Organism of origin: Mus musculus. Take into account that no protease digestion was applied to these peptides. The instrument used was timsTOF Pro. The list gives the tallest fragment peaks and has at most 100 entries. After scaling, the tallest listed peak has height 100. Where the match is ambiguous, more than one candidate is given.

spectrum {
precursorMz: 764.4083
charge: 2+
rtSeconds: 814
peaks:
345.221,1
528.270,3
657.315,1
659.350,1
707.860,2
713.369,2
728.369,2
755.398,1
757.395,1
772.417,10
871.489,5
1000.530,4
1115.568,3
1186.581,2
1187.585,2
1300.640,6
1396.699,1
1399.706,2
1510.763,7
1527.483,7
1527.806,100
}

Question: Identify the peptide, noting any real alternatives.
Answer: KVNADEVGGEALGRL
Posterior probability: 0.99
Runners-up: none

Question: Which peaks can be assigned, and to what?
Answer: 345.221 y3, 528.270 b5, 657.315 b6, 755.398 precursor-H2O++, 772.417 y8, 871.489 y9, 1000.530 y10, 1115.568 y11, 1186.581 y12, 1187.585 y12 iso1, 1300.640 y13, 1396.699 b14, 1399.706 y14

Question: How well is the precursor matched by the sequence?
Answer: The error is -2.1 ppm relative to the theoretical m/z of 764.4099.

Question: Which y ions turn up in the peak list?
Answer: y3, y8, y9, y10, y11, y12, y13 and y14.

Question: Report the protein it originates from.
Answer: Beta-globin (Hbbt1, A8DUK2), residues 18 to 32; it is shared, with other genes numbering 1.

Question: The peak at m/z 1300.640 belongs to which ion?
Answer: At m/z 1300.640 the ion is y13, which denotes the last 13 residues (NADEVGGEALGRL), charge 1+.